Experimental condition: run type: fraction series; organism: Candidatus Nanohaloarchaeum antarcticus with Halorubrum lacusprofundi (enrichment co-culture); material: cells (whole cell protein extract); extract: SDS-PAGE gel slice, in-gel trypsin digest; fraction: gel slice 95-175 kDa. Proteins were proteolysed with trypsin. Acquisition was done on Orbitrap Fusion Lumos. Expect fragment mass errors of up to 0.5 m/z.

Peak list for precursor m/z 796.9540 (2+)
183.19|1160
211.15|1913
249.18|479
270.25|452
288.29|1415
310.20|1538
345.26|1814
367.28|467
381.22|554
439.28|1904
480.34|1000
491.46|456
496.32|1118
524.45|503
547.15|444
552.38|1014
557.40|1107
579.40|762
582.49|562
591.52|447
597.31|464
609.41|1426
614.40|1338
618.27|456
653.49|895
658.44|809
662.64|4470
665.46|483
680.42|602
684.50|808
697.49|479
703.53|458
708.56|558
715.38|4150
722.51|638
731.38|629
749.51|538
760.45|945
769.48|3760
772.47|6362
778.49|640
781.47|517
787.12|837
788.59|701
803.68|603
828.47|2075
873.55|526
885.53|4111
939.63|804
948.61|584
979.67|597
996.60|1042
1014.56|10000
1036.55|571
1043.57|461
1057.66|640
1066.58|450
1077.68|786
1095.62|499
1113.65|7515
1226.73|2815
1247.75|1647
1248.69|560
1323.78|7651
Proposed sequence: LGVPLVEIGTGPD(cam)IR - 0.70; something unlisted - 0.30
Peak labels:
y2	288.29
y4	557.40
y5	614.40
y6	715.38
y7	772.47
y8	885.53
y9	1014.56
y10	1113.65
y11	1226.73
y12	1323.78
y12++	662.64
b4	367.28
b5	480.34
b6	579.40
b7	708.56
b10	979.67
b11	1036.55
y5-NH3	597.31
y6-H2O	697.49
y9-H2O	996.60
y10-H2O	1095.62
y12-H2O++	653.49
b8-H2O	803.68
a7	680.42